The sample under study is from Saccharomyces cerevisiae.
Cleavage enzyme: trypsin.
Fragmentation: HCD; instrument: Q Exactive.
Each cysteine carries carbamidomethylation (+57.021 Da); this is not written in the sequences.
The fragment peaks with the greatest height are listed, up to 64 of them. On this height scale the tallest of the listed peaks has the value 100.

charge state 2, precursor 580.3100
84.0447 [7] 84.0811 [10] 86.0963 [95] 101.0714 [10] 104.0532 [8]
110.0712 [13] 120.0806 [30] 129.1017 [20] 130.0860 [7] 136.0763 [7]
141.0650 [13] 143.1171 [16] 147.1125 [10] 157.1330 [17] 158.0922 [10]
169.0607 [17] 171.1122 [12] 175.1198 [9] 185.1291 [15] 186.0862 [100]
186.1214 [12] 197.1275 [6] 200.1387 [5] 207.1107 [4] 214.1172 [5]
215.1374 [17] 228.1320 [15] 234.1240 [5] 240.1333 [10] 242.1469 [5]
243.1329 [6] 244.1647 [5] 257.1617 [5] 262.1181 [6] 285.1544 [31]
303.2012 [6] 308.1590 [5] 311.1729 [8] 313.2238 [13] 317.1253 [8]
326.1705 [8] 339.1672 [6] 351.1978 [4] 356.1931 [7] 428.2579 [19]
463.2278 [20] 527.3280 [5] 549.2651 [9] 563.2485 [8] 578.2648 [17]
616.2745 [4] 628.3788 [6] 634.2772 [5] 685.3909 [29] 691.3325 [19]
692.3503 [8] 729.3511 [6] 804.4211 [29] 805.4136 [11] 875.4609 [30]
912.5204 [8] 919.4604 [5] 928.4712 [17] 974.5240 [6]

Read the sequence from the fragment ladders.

The precursor's neutral mass is 1158.605 Da, given m/z 580.3100 and charge 2+.

y ladder (C-terminus first), start = water + proton (19.018):
y1 147.1125: +128.0947 = K
y 303.2012: +156.0887 = a gap that may be R, or G + V (this step gives no order)
y 463.2278: +160.0266 = C(+57.02)
y 578.2648: +115.0370 = D
y 691.3325: +113.0677 = L/I
y 804.4211: +113.0886 = L/I
y 875.4609: +71.0398 = A
y 974.5240: +99.0631 = V
Subtract the last y ion from the whole peptide (MH+): 185.09 = a gap that may be A + N, or G + Q (this step gives no order)

b series (read from the N-terminus; start 1.007, a proton):
b2 186.0862: +185.0789 = a gap that may be A + N, or G + Q (this step gives no order)
b3 285.1544: +99.0682 = V
b4 356.1931: +71.0387 = A

These singly charged ions give only part of the sequence: <gap 185.0789>VALLDC<gap 156.0887>K. I and L are not distinguished.

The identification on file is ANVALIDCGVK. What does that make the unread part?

Gap 185.0789 -> AN (185.080)
Gap 156.0887 -> GV (156.090)
Total: 1158.607 Da calculated, 1158.605 Da from the precursor.

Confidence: 0.99
Marked peaks:
- y_1, 147.1125
- y_3, 303.2012
- y_4, 463.2278
- y_5, 578.2648
- y_6, 691.3325
- y_7, 804.4211
- y_8, 875.4609
- y_9, 974.5240
- b_2, 186.0862
- b_3, 285.1544
- b_4, 356.1931
- y_1-H2O, 129.1017
- y_1-NH3, 130.0860
- b_2-NH3, 169.0607
- b_4-NH3, 339.1672
- a_2, 158.0922
- a_3, 257.1617
- int. VA-CO, 143.1171
- int. AL-CO, 157.1330
- int. VA, 171.1122
- int. AL, 185.1291
- int. NV-CO, 186.1214
- int. NV, 214.1172
- int. CGV, 317.1253
- immonium K-NH3, 84.0811
- immonium L/I, 86.0963